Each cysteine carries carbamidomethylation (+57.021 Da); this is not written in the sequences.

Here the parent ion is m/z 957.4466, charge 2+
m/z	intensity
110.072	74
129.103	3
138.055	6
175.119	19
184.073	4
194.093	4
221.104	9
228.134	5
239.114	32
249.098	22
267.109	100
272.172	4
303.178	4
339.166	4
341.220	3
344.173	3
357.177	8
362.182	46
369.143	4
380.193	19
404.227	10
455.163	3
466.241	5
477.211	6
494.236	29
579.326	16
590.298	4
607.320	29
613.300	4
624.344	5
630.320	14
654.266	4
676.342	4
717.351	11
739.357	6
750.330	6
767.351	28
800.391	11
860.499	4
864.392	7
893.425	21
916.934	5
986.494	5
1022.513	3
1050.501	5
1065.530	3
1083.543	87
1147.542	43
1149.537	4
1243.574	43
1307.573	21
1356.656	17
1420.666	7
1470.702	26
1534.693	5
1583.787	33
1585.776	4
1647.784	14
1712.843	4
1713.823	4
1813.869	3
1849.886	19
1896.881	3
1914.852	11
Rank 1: HELNLCPSVM(ox)SPETQR (prob. 99%)
Mods: oxidation on M10; Precursor error: +0.8 ppm; Share of listed intensity explained: 85%; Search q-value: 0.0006; Observed mass: 1912.879 Da; Order not shown by the fragments: H1-E2, P7-V9, P12-E13
Peaks accounted for: 110.07 imm. H | 175.12 y1 | 228.13 internal LN | 239.11 a2 | 249.10 b2-18 | 267.11 b2 | 303.18 y2 | 339.17 internal ELN-18 | 341.22 internal LNL | 357.18 internal ELN | 362.18 b3-18 | 380.19 b3 | 404.23 y3 | 466.24 a4 | 477.21 b4-17 | 494.24 b4 | 579.33 a5 | 590.30 b5-17 | 607.32 b5 | 613.30 y5-17 | 630.32 y5 | 717.35 y6 | 739.36 a6 | 750.33 b6-17 | 767.35 b6 | 800.39 y7-64 | 986.49 y9-64 | 1022.51 a9 | 1050.50 b9 | 1083.54 y10-64 | 1147.54 y10 | 1243.57 y11-64 | 1307.57 y11 | 1356.66 y12-64 | 1420.67 y12 | 1470.70 y13-64 | 1534.69 y13 | 1583.79 y14-64 | 1647.78 y14

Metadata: Species listed for the study: Spodoptera frugiperda and Trichoplusia ni. Proteins were proteolysed with trypsin. These are deconvoluted peaks, so an ion of higher charge, the precursor included, can appear at its 1+ m/z.